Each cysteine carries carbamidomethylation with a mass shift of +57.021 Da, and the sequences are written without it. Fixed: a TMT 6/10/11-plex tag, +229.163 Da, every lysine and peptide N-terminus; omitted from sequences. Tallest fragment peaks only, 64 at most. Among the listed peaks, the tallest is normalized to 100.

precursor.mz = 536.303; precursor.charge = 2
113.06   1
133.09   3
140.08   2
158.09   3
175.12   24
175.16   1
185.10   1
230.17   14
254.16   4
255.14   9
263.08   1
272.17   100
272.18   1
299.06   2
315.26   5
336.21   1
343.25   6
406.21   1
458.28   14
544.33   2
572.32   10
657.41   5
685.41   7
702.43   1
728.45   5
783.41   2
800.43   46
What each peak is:
y2: 272.17
b5: 800.43
y1: 175.12
tag ion: 230.17
b2: 458.28
b3: 572.32
y2-17: 255.14
b4: 685.41
b1: 343.25
a1: 315.26
a4: 657.41
y2-18: 254.16
y1-17: 158.09
b5-17: 783.41
a3: 544.33
Proposed peptides:
1. IDNLDPR (very high, 98%)
PTMs: only the fixed ones
Backbone bonds with an ion: 6 of 6
Protein match: Constitutive coactivator of PPAR-gamma-like protein 1 (FAM120A, Q6A0A9)
Residues: 757-763
Protein's organism: Mus musculus
Order not shown by the fragments: none

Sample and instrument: The origin of the sample is Mus musculus. Recorded for this sample: strain: C57BL/6J; genotype: wild type. Digestion: trypsin. For these measurements the instrument was Orbitrap Fusion Lumos.